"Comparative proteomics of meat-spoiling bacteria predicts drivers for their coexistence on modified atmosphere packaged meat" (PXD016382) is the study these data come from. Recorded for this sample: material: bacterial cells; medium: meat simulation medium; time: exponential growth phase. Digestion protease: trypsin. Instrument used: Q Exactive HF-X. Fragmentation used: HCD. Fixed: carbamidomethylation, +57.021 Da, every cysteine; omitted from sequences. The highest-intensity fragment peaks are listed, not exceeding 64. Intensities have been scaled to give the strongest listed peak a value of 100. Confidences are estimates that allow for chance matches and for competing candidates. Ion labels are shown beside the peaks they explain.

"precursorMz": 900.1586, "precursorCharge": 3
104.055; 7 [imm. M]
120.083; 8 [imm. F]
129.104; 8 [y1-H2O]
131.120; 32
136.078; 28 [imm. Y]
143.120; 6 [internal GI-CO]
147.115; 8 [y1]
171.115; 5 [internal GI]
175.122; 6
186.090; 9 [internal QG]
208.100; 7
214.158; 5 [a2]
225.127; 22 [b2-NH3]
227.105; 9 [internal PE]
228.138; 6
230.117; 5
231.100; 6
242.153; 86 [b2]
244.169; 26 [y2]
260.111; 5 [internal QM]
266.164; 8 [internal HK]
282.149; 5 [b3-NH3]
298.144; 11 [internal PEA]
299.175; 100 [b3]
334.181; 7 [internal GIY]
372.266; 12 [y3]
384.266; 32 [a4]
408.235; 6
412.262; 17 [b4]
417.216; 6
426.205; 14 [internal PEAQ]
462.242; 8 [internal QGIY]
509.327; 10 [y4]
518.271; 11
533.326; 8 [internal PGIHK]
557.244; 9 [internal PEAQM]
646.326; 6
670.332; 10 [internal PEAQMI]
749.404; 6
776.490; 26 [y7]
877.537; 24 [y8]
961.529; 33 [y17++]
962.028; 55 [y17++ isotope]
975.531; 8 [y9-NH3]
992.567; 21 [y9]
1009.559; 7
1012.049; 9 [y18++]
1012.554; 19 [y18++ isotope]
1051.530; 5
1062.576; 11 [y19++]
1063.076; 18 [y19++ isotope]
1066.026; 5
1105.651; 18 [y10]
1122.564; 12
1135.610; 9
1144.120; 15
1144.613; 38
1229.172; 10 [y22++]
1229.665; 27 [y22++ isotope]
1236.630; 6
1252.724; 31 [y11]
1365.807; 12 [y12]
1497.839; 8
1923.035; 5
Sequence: IQGIYTTPEAQMIFIDTPGIHKPK
Probability: 99%
Modifications: none | Chemical formula: C124H196N30O35S | Theoretical neutral mass: 2697.4200 Da | Mass error: +12.6 ppm | Intensity explained: 79% | Bonds covered: 16 of 23 | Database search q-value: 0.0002 | Source protein: GTPase Era (era, A0AAW9JWF4) | Residues: 45-68